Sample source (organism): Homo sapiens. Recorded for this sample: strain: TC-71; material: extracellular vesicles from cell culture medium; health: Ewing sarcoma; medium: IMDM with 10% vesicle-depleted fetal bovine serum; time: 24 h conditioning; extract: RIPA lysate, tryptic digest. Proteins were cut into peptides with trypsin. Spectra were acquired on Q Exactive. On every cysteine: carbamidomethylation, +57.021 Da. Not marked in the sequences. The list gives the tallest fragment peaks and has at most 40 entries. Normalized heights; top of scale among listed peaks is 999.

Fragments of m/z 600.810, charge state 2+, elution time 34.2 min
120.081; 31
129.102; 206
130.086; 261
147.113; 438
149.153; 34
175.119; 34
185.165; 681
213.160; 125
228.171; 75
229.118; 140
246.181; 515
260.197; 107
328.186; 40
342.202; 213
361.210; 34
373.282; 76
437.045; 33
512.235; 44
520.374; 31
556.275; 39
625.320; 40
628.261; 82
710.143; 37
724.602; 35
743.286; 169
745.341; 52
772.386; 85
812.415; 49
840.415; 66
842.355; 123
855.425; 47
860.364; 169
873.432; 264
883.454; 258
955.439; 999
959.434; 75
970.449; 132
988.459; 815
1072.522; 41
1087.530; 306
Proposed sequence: LVDTFLEDVK and a sodium ion in place of a proton (+21.982 Da), position not fixed by the fragments
Conf.: 90%
From protein: Alpha-1-antiproteinase (SERPINA1, P34955)
Location: 148-157
Neutral mass: 1199.605 Da
Annotation:
147.113 y1+ +K
246.181 y2+ +V
361.210 y3+ +D
512.235 y4+ +E(na)
625.320 y5+ +L
772.386 y6+ +F
873.432 y7+ +T
988.459 y8+ +D
1087.530 y9+ +V
213.160 b2+ +LV
328.186 b3+ +D
840.415 b7+
955.439 b8+ +D
129.102 y1-H2O+
130.086 y1-NH3+
228.171 y2-H2O+
855.425 y7-H2O+
970.449 y8-H2O+
185.165 a2+
812.415 a7+
120.081 immonium F